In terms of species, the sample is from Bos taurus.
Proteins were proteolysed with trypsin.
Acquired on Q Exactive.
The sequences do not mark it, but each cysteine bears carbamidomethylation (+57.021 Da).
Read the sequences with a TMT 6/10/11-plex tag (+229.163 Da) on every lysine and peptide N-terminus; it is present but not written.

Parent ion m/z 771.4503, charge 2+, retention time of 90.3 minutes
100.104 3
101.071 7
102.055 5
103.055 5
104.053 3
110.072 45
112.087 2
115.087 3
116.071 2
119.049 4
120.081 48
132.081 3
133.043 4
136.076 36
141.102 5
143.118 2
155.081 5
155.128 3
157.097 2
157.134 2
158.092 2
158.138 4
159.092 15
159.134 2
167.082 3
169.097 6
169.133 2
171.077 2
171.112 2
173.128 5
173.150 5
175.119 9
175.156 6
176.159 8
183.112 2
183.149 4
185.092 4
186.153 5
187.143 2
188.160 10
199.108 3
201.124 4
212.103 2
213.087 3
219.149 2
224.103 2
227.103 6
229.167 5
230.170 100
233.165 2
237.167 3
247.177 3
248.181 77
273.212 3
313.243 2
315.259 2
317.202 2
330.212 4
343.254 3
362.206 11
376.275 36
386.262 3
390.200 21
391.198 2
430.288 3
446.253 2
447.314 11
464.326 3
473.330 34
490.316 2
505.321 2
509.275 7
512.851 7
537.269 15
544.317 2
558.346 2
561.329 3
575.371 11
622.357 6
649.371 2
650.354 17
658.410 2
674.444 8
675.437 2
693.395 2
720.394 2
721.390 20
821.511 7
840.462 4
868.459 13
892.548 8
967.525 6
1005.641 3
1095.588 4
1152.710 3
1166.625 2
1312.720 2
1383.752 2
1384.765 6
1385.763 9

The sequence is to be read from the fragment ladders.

The precursor's neutral mass is 1540.886 Da, given m/z 771.4503 and charge 2+.

y-ion series, C-terminus onward, starting at 19.018 (water plus a proton):
y1 376.275: +357.257 = K(+229.16)
y2 447.314: +71.039 = A
y3 575.371: +128.057 = Q
y4 674.444: +99.073 = V
y5 821.511: +147.067 = F
y6 892.548: +71.037 = A
y7 1005.641: +113.093 = L/I
y8 1152.710: +147.069 = F
Final y -> MH+: 389.18 = C(+57.02) with the terminal +229.16

b series from the N-terminal end, starting value H+ (1.007):
b1 390.200: +389.193 = C(+57.02) with the terminal +229.16
b2 537.269: +147.069 = F
b3 650.354: +113.085 = L/I
b4 721.390: +71.036 = A
b5 868.459: +147.069 = F
b6 967.525: +99.066 = V
b7 1095.588: +128.063 = Q
b8 1166.625: +71.037 = A
Remainder from the last b ion to MH+ minus water: 357.26 = K(+229.16)

Assigned peptide CFLAFVQAK, theoretical mass 1540.884 Da. The ladders do not distinguish L from I.

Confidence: secure, 99%
Peak annotations:
* 101.07 = Imm-Q
* 120.08 = Imm-F
* 133.04 = Imm-C(cam)
* 230.17 = whole tag
* 362.21 = a1
* 376.28 = y1
* 390.20 = b1
* 430.29 = y2-NH3
* 447.31 = y2
* 509.28 = a2
* 537.27 = b2
* 558.35 = y3-NH3
* 575.37 = y3
* 622.36 = a3
* 650.35 = b3
* 674.44 = y4
* 693.40 = a4
* 721.39 = b4
* 821.51 = y5
* 840.46 = a5
* 868.46 = b5
* 892.55 = y6
* 967.53 = b6
* 1005.64 = y7
* 1095.59 = b7
* 1152.71 = y8
* 1166.63 = b8